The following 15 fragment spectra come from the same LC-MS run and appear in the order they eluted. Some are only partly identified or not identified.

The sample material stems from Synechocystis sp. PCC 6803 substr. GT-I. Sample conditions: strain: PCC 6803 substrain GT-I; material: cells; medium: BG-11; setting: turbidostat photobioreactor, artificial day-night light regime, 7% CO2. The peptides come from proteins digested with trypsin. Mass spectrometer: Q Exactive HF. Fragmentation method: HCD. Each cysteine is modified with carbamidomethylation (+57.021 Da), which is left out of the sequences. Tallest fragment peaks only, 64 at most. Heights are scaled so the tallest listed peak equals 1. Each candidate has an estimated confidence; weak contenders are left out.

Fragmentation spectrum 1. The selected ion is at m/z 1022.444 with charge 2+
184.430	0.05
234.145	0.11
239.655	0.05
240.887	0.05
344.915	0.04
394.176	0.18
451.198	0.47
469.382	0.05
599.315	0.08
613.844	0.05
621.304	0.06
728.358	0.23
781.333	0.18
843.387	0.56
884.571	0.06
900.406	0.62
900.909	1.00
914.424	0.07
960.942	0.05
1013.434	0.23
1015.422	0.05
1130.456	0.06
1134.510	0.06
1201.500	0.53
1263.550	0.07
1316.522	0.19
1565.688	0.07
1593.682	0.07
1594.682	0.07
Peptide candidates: {"EDVREVN(deam)AGYECGIGCSK": "99%"}
Identified fragments: y2 (234.145) | y3 (394.176) | y4 (451.198) | y6 (621.304) | b6 (728.358) | y7 (781.333) | b7 (843.387) | y16++ (900.406) | y16++ 13C (900.909) | b8 (914.424) | p-H2O++ (1013.434) | y10 (1130.456) | b10 (1134.510) | y11 (1201.500) | b11 (1263.550) | y12 (1316.522) | a14 (1565.688) | b14 (1593.682) | b14 13C (1594.682)

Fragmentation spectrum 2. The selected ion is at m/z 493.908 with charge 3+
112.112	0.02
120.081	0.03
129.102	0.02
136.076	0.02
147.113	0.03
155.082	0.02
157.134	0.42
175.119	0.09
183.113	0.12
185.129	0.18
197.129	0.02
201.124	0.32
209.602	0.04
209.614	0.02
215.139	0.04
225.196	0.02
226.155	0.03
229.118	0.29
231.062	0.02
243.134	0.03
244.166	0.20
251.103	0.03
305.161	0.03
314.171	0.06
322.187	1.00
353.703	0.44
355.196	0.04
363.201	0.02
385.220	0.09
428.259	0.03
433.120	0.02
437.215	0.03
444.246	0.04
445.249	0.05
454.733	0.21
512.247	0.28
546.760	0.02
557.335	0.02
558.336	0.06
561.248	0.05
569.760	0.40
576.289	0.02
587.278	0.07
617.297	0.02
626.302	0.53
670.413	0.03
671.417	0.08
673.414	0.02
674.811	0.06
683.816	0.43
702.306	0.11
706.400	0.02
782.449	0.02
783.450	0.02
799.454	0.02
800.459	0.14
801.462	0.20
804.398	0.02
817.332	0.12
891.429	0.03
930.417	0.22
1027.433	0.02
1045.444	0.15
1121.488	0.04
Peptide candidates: {"IDLN(deam)N(deam)SDIRDFR": "99%"}
Identified fragments: immonium F (120.081) | y1 (175.119) | a2 (201.124) | b2 (229.118) | N(deam)N(deam) internal (231.062) | y2-NH3 (305.161) | y2 (322.187) | y5++ (353.703) | DIR internal (385.220) | N(deam)N(deam)SD internal (433.120) | y3 (437.215) | y7++ (454.733) | y8++ (512.247) | y9-NH3++ (561.248) | y9++ (569.760) | y4-NH3 (576.289) | y10-H2O++ (617.297) | y10++ (626.302) | y11-H2O++ (674.811) | y11++ (683.816) | y5 (706.400) | y6-NH3 (804.398) | y7-NH3 (891.429) | y9-NH3 (1121.488)

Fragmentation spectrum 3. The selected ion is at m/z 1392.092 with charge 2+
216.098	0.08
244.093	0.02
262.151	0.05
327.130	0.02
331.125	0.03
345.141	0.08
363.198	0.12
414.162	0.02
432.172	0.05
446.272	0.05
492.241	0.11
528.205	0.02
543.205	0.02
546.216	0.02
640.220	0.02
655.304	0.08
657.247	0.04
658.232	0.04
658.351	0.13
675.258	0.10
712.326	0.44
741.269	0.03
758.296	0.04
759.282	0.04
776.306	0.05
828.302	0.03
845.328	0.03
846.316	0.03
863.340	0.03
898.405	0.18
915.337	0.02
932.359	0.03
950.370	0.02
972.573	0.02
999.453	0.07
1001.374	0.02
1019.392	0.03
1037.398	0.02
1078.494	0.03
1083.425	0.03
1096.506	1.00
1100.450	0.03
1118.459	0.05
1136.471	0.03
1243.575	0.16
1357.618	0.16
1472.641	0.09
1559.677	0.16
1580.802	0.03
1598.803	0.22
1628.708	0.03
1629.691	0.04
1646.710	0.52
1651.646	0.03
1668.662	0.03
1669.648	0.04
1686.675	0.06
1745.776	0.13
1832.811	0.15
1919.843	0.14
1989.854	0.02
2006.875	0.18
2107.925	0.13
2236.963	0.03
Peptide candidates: {"SQESNETSSSVSSDNFPTWGYETSR at M+1": "99%"}
Identified fragments: b2 (216.098) | NE internal (244.093) | y2 (262.151) | b3-H2O (327.130) | ESN internal (331.125) | b3 (345.141) | y3 (363.198) | b4-H2O (414.162) | b4 (432.172) | y4 (492.241) | b5-H2O (528.205) | b5 (546.216) | y5 (655.304) | b6-H2O (657.247) | b6-NH3 (658.232) | b6 (675.258) | y6 (712.326) | b7-H2O (758.296) | b7-NH3 (759.282) | b7 (776.306) | b8-H2O (845.328) | b8-NH3 (846.316) | b8 (863.340) | y7 (898.405) | b9-H2O (932.359) | b9 (950.370) | y8 (999.453) | b10-H2O (1019.392) | b10 (1037.398) | y9-H2O (1078.494) | y9 (1096.506) | b11-H2O (1118.459) | b11 (1136.471) | y10 (1243.575) | y11 (1357.618) | y12 (1472.641) | y13 (1559.677) | y14-H2O (1628.708) | y14-NH3 (1629.691) | y14 (1646.710) | b16-H2O (1668.662) | b16-NH3 (1669.648) | b16 (1686.675) | y15 (1745.776) | y16 (1832.811) | y17 (1919.843) | y18-NH3 (1989.854) | y18 (2006.875) | y19 (2107.925) | y20 (2236.963)

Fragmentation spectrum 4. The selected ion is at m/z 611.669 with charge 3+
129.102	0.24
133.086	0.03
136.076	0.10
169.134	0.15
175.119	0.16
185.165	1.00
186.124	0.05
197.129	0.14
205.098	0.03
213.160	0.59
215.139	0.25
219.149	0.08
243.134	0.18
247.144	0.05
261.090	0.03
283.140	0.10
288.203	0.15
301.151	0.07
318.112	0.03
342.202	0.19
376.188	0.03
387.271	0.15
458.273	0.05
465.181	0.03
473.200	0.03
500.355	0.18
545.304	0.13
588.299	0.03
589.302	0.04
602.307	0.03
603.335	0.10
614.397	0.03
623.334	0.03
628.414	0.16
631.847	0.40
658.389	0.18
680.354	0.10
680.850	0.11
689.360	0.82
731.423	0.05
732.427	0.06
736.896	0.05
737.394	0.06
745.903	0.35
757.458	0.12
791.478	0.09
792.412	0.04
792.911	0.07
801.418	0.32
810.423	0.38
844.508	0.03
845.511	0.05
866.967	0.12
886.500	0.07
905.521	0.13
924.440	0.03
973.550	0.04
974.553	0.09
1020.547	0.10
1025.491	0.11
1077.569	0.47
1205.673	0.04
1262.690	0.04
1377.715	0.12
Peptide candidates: {"VLEIN(deam)GKGDNYQLVLR at M+1": "90%"}
Identified fragments: immonium Y (136.076) | y1 (175.119) | a2 (185.165) | GK internal (186.124) | b2 (213.160) | LE-CO internal (215.139) | LE internal (243.134) | y2 (288.203) | N(deam)GK internal (301.151) | b3 (342.202) | y3 (387.271) | y4 (500.355) | y10++ (603.335) | y11-NH3++ (623.334) | y5 (628.414) | y11++ (631.847) | y12-H2O++ (680.354) | y12-NH3++ (680.850) | y12++ (689.360) | y13-H2O++ (736.896) | y13-NH3++ (737.394) | y13++ (745.903) | y6 (791.478) | y14-H2O++ (801.418) | y14++ (810.423) | y15++ (866.967) | y7 (905.521) | y8 (1020.547) | y9 (1077.569) | y10 (1205.673) | y11 (1262.690) | y12 (1377.715)

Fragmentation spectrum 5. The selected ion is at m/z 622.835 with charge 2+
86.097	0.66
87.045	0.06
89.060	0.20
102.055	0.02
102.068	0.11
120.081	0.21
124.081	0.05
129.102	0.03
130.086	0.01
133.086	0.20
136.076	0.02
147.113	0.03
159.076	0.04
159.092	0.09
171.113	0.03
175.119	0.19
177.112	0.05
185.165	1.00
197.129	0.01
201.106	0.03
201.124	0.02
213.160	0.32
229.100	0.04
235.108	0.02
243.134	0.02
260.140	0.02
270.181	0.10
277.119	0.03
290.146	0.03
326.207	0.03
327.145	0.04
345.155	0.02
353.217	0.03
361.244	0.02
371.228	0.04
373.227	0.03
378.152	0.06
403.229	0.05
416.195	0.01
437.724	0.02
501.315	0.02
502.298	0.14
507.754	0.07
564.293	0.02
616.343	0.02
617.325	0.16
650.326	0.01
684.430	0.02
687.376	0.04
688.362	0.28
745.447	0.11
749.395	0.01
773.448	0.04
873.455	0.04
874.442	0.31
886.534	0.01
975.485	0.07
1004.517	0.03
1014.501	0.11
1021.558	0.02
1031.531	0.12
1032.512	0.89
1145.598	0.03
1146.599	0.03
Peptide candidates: {"VIGTWADVLN(deam)R": "99%"}
Identified fragments: immonium L/I (86.097) | GT internal (159.076) | immonium W (159.092) | IG internal (171.113) | y1 (175.119) | a2 (185.165) | b2 (213.160) | b3 (270.181) | y2 (290.146) | GTW-H2O internal (327.145) | GTW internal (345.155) | b4-H2O (353.217) | b4 (371.228) | y3 (403.229) | GTWA internal (416.195) | y7++ (437.724) | y4 (502.298) | y9-H2O++ (507.754) | y10-H2O++ (564.293) | y5 (617.325) | y6 (688.362) | y7 (874.442) | y8 (975.485) | y9-H2O (1014.501) | y9 (1032.512) | y10 (1145.598) | y10 13C (1146.599)

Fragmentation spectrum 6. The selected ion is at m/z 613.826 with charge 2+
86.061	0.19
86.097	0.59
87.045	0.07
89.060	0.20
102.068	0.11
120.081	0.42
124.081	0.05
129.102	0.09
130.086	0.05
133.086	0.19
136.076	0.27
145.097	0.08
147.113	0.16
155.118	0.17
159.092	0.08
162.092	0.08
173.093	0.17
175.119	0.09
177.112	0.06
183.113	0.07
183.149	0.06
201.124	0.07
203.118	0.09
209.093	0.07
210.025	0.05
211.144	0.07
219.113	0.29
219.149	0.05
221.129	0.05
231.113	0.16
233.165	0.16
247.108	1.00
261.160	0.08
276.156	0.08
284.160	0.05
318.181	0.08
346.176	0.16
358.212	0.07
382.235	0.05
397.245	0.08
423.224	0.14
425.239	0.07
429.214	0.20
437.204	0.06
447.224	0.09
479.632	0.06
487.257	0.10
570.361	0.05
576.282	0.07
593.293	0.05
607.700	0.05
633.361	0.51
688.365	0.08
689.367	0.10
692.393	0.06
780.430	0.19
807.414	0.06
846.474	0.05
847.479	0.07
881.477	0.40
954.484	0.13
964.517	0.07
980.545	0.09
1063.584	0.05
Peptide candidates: {"(+26)-YGVTFPLFEK": "70%"}
Identified fragments: immonium L/I (86.097) | immonium F (120.081) | y1-H2O (129.102) | y1-NH3 (130.086) | immonium Y (136.076) | y1 (147.113) | a1 (162.092) | VT-H2O internal (183.113) | PL-CO internal (183.149) | VT internal (201.124) | PL internal (211.144) | a2 (219.113) | LF-CO internal (233.165) | b2 (247.108) | LF internal (261.160) | y2 (276.156) | a3 (318.181) | b3 (346.176) | FPL internal (358.212) | y3 (423.224) | b4-H2O (429.214) | b4 (447.224) | PLFE internal (487.257) | b5-H2O (576.282) | y5 (633.361) | y6 (780.430) | y7 (881.477) | y8 (980.545)

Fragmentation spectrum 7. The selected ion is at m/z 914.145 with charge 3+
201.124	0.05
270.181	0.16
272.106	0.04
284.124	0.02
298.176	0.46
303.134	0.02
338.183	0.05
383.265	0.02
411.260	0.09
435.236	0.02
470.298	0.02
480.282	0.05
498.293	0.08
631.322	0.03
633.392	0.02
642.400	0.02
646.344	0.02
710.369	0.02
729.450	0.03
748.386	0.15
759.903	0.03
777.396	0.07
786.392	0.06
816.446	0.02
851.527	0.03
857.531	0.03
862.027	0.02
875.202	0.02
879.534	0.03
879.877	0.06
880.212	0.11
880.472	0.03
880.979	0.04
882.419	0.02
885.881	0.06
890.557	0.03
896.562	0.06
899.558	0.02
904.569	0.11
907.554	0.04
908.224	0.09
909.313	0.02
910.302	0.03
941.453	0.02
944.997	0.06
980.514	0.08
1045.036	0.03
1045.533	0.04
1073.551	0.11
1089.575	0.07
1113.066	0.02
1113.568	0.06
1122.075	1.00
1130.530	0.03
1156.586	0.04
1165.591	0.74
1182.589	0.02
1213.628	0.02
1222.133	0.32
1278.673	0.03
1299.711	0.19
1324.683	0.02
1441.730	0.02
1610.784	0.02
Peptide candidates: {"(+26)-TGIISPGEAEQLVQGLEQIRQEYR": "85%"}
Identified fragments: IS internal (201.124) | a3 (270.181) | PGE internal (284.124) | b3 (298.176) | y2 (338.183) | a4 (383.265) | b4 (411.260) | a5 (470.298) | b5-H2O (480.282) | b5 (498.293) | y10++ (646.344) | y11++ (710.369) | y12++ (759.903) | y13++ (816.446) | y14++ (880.472) | y14++ 13C (880.979) | y15++ (944.997) | y16++ (980.514) | y17++ (1045.036) | y17++ 13C (1045.533) | y18++ (1073.551) | y19-H2O++ (1113.066) | y19-NH3++ (1113.568) | y19++ (1122.075) | y20-H2O++ (1156.586) | y20++ (1165.591) | y21-NH3++ (1213.628) | y21++ (1222.133) | y22++ (1278.673)

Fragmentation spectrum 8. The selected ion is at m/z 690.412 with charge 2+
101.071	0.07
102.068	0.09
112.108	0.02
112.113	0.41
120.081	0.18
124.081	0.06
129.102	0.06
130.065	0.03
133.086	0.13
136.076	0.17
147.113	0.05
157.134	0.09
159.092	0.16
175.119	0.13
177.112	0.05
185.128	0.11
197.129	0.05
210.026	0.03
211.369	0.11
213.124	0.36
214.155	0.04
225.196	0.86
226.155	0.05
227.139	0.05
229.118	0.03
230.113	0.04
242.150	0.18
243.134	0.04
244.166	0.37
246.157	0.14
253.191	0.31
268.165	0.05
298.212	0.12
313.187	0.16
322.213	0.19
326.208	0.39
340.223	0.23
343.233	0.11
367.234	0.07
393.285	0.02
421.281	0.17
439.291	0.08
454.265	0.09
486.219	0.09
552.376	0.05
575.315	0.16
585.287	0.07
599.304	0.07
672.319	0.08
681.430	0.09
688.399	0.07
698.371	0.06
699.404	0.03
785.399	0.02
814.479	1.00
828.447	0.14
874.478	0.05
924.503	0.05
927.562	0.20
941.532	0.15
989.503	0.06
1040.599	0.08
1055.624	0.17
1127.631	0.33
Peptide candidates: {"(+26)-LLSVIEQDIVPK": "85%"}
Identified fragments: immonium Q (101.071) | a1 (112.113) | y1-H2O (129.102) | y1 (147.113) | VP internal (197.129) | a2 (225.196) | y2-H2O (226.155) | y2-NH3 (227.139) | DI internal (229.118) | IE internal (243.134) | y2 (244.166) | b2 (253.191) | b3-H2O (322.213) | y3-NH3 (326.208) | b3 (340.223) | y3 (343.233) | b4-H2O (421.281) | b4 (439.291) | IEQD internal (486.219) | b5 (552.376) | y6 (699.404) | y7 (828.447) | b8 (924.503) | y8 (941.532) | y9 (1040.599) | y10 (1127.631)

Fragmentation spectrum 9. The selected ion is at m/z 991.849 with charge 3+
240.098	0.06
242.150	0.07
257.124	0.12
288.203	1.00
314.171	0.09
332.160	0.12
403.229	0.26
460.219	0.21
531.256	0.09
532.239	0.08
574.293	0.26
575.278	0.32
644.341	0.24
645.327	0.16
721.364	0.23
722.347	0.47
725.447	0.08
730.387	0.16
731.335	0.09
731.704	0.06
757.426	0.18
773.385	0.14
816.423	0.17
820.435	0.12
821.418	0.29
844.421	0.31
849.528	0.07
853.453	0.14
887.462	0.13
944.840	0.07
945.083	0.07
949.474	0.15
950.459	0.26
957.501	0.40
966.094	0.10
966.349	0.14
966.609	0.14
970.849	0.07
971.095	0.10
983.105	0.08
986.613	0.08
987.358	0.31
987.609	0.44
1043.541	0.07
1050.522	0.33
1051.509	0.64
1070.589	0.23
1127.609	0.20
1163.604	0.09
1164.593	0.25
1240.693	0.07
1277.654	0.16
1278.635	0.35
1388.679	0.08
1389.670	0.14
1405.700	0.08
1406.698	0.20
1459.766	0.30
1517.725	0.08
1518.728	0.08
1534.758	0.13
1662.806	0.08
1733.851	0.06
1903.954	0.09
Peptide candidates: {"IAEPYAQALIGLAQQQNLTEVFGDN(deam)LR": "99%"}
Identified fragments: GLA internal (242.150) | QQ internal (257.124) | y2 (288.203) | b3 (314.171) | PYA internal (332.160) | y3 (403.229) | PYAQ internal (460.219) | PYAQA internal (531.256) | b5 (574.293) | y5 (575.278) | PYAQAL internal (644.341) | b6 (645.327) | y6 (722.347) | b7 (773.385) | a8 (816.423) | y7 (821.418) | b8 (844.421) | y24+++ (887.462) | y8 (950.459) | b9 (957.501) | y9 (1051.509) | b10 (1070.589) | b11 (1127.609) | y10 (1164.593) | b12 (1240.693) | y11 (1278.635) | y12-H2O (1388.679) | y12-NH3 (1389.670) | y12 (1406.698) | y13-NH3 (1517.725) | y13-NH3 13C (1518.728) | y13 (1534.758) | y14 (1662.806) | y15 (1733.851) | y17 (1903.954)

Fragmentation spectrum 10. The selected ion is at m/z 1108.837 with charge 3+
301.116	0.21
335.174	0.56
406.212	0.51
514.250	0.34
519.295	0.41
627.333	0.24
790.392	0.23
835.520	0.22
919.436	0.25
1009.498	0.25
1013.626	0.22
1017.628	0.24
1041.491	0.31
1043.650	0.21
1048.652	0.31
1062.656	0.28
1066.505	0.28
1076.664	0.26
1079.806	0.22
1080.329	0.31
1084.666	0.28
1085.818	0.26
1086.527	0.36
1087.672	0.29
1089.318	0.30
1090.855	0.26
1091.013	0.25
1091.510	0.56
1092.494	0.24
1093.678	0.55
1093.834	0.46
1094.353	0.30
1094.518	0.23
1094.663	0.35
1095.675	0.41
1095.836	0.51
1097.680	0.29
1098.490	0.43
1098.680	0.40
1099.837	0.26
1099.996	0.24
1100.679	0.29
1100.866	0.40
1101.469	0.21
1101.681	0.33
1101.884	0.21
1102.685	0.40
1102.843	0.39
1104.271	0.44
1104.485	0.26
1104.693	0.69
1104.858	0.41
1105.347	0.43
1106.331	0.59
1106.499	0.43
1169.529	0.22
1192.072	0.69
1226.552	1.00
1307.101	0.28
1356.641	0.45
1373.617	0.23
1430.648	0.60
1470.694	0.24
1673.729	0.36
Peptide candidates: {"ALAEEIYEFCPDVIDQGFGCFDDILAMGK at M+1": "99%"}
Identified fragments: DQG internal (301.116) | y3 (335.174) | y4 (406.212) | b5 (514.250) | y5 (519.295) | b6 (627.333) | b7 (790.392) | b8 (919.436) | y9 (1009.498) | b9 (1066.505) | y10 (1169.529) | b10 (1226.552) | y12 (1373.617) | y13 (1430.648) | y15 (1673.729)

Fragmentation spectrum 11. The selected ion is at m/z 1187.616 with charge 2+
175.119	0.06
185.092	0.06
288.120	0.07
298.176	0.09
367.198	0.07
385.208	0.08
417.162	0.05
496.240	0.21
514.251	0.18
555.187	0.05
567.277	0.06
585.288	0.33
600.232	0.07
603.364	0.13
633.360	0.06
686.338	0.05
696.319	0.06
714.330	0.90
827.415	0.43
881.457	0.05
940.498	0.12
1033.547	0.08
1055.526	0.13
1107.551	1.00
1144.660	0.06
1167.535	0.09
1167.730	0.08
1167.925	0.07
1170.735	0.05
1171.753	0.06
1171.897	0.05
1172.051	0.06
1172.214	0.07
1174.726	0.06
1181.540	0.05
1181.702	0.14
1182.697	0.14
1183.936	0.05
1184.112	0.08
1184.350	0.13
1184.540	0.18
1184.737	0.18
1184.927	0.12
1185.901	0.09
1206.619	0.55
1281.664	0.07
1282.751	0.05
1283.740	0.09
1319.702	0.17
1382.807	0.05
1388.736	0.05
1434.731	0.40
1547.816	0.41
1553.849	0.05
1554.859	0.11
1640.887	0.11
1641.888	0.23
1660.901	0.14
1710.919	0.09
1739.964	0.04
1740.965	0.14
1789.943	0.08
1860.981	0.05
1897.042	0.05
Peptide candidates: {"(+26)-TGLSEAEIIDIVPEYDAIMLR": "85%"}
Identified fragments: y1 (175.119) | b2 (185.092) | SEA internal (288.120) | b3 (298.176) | b4-H2O (367.198) | b4 (385.208) | SEAE internal (417.162) | b5-H2O (496.240) | b5 (514.251) | b6-H2O (567.277) | b6 (585.288) | y5 (603.364) | a7 (686.338) | b7-H2O (696.319) | b7 (714.330) | b8 (827.415) | y7 (881.457) | b9 (940.498) | b10 (1055.526) | y9 (1107.551) | y10 (1206.619) | y11 (1319.702) | y12 (1434.731) | y13 (1547.816) | y14 (1660.901) | y15 (1789.943) | y16 (1860.981)

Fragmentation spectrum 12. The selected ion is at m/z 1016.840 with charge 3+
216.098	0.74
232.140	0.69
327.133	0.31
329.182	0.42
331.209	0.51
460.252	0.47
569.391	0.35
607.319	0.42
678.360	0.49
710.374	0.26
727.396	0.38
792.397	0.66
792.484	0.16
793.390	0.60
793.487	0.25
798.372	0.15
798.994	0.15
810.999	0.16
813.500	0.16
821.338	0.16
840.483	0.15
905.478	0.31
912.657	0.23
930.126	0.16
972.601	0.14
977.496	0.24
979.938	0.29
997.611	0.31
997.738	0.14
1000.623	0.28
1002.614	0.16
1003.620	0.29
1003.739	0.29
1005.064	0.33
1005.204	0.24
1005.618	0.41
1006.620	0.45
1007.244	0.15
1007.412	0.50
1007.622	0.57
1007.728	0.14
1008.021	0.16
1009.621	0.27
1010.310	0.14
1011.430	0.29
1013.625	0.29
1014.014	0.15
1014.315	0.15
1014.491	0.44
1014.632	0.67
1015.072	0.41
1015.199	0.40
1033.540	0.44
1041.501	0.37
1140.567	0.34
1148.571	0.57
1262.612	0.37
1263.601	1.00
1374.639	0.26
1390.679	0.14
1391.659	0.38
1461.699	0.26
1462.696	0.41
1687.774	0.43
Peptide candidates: {"TNLLDGLITAFANNQAQN(deam)N(deam)GALNAFEVGR": "75%", "TNLLDGLITAFANNQAQ(deam)NN(deam)GALNAFEVGR": "10%", "TNLLDGLITAFAN(deam)NQAQNN(deam)GALNAFEVGR": "5%", "TNLLDGLITAFANN(deam)QAQNN(deam)GALNAFEVGR": "5%"}
Identified fragments (top candidate): b2 (216.098) | y2 (232.140) | b3 (329.182) | y3 (331.209) | y4 (460.252) | y5 (607.319) | y6 (678.360) | b7-NH3 (710.374) | b7 (727.396) | y7 (792.397) | b8 (840.483) | y8 (905.478) | y10 (1033.540) | y11 (1148.571) | y12 (1263.601) | y13-NH3 (1374.639) | y13 (1391.659) | y14 (1462.696) | y16-NH3 (1687.774)

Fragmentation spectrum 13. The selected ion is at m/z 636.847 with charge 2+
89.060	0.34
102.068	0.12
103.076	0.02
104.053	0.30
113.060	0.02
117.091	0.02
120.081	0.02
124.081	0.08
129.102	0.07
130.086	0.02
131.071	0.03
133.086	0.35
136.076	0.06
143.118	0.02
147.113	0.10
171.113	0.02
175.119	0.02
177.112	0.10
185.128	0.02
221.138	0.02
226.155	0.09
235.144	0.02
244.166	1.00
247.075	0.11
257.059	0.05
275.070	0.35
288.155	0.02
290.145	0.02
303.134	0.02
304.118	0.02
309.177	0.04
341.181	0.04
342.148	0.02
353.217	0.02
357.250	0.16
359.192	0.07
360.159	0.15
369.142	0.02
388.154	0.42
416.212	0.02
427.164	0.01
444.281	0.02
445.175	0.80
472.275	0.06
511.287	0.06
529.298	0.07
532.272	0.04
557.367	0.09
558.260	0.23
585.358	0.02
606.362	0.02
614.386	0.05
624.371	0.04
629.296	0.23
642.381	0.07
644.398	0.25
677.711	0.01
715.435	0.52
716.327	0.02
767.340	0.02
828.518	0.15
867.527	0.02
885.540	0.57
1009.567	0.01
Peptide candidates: {"(fo)-DMLGLASSLLPK": "90%"}
Identified fragments: immonium M (104.053) | y1-H2O (129.102) | y1-NH3 (130.086) | LG-CO internal (143.118) | y1 (147.113) | LG internal (171.113) | LA internal (185.128) | y2-H2O (226.155) | y2 (244.166) | a2 (247.075) | b2-H2O (257.059) | b2 (275.070) | SSL internal (288.155) | y3 (357.250) | LASS internal (359.192) | a3 (360.159) | b3 (388.154) | b4-H2O (427.164) | b4 (445.175) | y5 (557.367) | b5 (558.260) | b6 (629.296) | y6 (644.398) | y7 (715.435) | b7 (716.327) | y8 (828.518) | y9-H2O (867.527) | y9 (885.540)

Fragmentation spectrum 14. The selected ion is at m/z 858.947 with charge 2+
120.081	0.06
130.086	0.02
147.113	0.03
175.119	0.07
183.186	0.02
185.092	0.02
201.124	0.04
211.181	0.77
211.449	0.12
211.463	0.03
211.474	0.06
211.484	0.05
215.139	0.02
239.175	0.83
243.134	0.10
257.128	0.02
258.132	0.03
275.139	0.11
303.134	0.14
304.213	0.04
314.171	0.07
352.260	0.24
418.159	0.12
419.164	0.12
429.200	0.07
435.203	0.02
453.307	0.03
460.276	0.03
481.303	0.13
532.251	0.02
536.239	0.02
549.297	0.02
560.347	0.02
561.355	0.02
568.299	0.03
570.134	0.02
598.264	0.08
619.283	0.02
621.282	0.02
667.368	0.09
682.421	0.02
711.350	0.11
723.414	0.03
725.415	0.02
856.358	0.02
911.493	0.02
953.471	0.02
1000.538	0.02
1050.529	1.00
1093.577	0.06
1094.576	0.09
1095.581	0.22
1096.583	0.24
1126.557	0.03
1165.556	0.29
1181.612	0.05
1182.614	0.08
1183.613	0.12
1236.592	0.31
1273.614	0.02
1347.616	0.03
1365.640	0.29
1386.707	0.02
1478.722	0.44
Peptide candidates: {"(+26)-VLLEADPLELYMER": "85%"}
Identified fragments: y1 (175.119) | a2 (211.181) | LE-CO internal (215.139) | b2 (239.175) | LE internal (243.134) | LEA internal (314.171) | b3 (352.260) | LEAD internal (429.200) | y3 (435.203) | a4 (453.307) | b4 (481.303) | y4 (598.264) | b6 (667.368) | y5 (711.350) | y7 (953.471) | y8 (1050.529) | y9 (1165.556) | y10 (1236.592) | y11-H2O (1347.616) | y11 (1365.640) | y12 (1478.722)

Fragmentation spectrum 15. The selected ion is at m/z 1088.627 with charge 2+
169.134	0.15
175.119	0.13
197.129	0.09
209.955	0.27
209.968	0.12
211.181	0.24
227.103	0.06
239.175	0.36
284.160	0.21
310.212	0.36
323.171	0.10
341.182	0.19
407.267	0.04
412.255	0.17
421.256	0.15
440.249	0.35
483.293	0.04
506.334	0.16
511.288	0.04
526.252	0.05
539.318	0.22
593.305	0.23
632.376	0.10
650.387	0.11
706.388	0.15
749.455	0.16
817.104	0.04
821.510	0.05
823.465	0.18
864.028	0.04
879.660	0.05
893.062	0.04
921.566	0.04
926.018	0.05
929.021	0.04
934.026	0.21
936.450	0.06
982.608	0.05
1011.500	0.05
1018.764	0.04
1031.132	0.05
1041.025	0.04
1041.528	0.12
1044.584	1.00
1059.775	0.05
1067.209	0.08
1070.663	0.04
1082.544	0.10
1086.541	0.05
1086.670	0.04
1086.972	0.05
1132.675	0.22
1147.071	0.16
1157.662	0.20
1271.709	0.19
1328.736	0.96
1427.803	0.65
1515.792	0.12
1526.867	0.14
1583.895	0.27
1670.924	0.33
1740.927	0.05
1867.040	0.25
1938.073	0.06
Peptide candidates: {"(+26)-VLAPVSGVVGNLPLQIGDFVR": "85%"}
Identified fragments: PV-CO internal (169.134) | y1 (175.119) | PV internal (197.129) | a2 (211.181) | b2 (239.175) | PVS internal (284.160) | b3 (310.212) | PVSG internal (341.182) | b4 (407.267) | LQIG internal (412.255) | y3 (421.256) | PVSGV internal (440.249) | b5 (506.334) | PVSGVV internal (539.318) | y5 (593.305) | b7-H2O (632.376) | b7 (650.387) | y6 (706.388) | b8 (749.455) | y18++ (934.026) | y9 (1044.584) | b12 (1132.675) | y10 (1157.662) | y11 (1271.709) | y12 (1328.736) | y13 (1427.803) | y14 (1526.867) | y15 (1583.895) | y16 (1670.924) | y18 (1867.040) | y19 (1938.073)